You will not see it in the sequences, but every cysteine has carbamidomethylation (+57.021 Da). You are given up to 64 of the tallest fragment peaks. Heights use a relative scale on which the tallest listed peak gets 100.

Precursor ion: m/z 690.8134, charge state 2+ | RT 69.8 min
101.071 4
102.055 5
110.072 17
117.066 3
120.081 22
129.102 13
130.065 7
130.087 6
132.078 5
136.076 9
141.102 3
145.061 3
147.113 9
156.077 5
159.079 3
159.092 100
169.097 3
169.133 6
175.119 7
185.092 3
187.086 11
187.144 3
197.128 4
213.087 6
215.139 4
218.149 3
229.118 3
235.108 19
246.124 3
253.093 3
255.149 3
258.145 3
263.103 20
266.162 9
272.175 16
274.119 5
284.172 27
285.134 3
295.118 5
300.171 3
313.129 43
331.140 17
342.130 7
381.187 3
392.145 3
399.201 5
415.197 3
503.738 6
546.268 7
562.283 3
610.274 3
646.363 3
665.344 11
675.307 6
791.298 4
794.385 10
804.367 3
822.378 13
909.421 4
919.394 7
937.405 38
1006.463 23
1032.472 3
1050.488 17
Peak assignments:
102.06 → Imm-E
110.07 → Imm-H
117.07 → a(2)
120.08 → Imm-F
129.10 → y(1)-18
130.09 → y(1)-17
145.06 → b(2)
147.11 → y(1)
159.09 → Imm-W
229.12 → internal ID
235.11 → internal DF-28
246.12 → internal SW-28
253.09 → internal DH
263.10 → internal DF
266.16 → y(2)-18
272.18 → internal WI-28
274.12 → internal SW
284.17 → y(2)
300.17 → internal WI
313.13 → b(3)-18
331.14 → b(3)
381.19 → y(3)-18
392.15 → internal DFE
399.20 → y(3)
415.20 → internal WID
546.27 → y(4)
610.27 → y(9)-17(2+)
675.31 → y(5)
804.37 → y(6)-18
822.38 → y(6)
919.39 → y(7)-18
937.41 → y(7)
1032.47 → y(8)-18
1050.49 → y(8)
Hits:
#1 GSWIDFEFDHK - 99%
Calculated monoisotopic mass: 1379.6146 Da
Intensity explained: 73%
Bonds covered: 9 of 10
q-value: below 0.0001
Residues whose order the peaks leave open: G1-S2

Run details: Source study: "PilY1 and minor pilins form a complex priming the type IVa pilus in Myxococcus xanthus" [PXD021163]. This sample is of Myxococcus xanthus DK 1622 origin. The digesting enzyme was trypsin. Instrument | Q Exactive.